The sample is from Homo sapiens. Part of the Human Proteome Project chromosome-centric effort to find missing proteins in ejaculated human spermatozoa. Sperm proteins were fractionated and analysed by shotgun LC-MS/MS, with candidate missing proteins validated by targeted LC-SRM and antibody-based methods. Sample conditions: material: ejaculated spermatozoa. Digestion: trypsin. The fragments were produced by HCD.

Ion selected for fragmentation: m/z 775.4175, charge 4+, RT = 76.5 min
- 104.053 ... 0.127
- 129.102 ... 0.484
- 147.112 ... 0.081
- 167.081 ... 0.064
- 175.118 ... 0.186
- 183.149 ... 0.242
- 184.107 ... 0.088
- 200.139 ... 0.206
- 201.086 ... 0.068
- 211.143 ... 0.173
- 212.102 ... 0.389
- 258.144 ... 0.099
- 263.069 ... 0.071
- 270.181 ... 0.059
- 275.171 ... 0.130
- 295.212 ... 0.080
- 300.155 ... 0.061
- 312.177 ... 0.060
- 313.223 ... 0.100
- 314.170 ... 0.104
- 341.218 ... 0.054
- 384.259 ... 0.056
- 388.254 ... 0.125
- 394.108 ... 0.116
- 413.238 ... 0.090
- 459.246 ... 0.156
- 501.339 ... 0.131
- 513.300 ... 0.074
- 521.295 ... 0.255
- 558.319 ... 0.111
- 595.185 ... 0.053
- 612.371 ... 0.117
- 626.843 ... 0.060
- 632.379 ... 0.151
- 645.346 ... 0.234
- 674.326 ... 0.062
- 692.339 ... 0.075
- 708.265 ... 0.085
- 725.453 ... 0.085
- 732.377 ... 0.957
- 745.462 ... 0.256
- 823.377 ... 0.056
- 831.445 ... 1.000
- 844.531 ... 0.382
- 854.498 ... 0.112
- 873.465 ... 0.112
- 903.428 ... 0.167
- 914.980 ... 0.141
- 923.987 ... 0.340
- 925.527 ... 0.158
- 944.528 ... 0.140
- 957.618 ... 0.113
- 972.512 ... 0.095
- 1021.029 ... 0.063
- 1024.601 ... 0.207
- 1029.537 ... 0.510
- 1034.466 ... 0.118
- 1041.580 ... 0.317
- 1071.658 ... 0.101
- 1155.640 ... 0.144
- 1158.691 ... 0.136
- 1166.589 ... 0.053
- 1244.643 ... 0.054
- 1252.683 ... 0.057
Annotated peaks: 175.118 -> y(1); 312.177 -> y(2); 459.246 -> y(3); 558.319 -> y(4); 645.346 -> y(5); 732.377 -> y(6); 831.445 -> y(7); 944.528 -> y(8); 1041.580 -> y(9); 521.295 -> y(9)(2+); 200.139 -> b(2); 313.223 -> b(3); 384.259 -> b(4); 513.300 -> b(5); 612.371 -> b(6); 725.453 -> b(7); 854.498 -> b(8); 925.527 -> b(9); 1024.601 -> b(10); 1155.640 -> b(11); 1252.683 -> b(12); 873.465 -> b(16)(2+); 923.987 -> b(17)(2+); 972.512 -> b(18)(2+); 1029.537 -> b(19)(2+); 314.170 -> y(5)-H2O(2+); 295.212 -> b(3)-H2O; 914.980 -> b(17)-H2O(2+); 1021.029 -> b(19)-NH3(2+); 183.149 -> internal PL-CO; 184.107 -> internal PN-CO; 201.086 -> internal AE; 211.143 -> internal PL; 212.102 -> internal PN; 300.155 -> internal AEV; 413.238 -> internal LAEV; 692.339 -> internal PHLDQT; 104.053 -> M immonium
ID: AKLAEVLEAVMPHLDQTPNPLVSSVFHR
Probability: 99%
Mods: none
Precursor error: +0.8 ppm
Matched intensity: 70%
Cleavages seen: 23 of 27
Neutral mass: 3097.641 Da
Order taken from the database: A1-K2, H13-Q16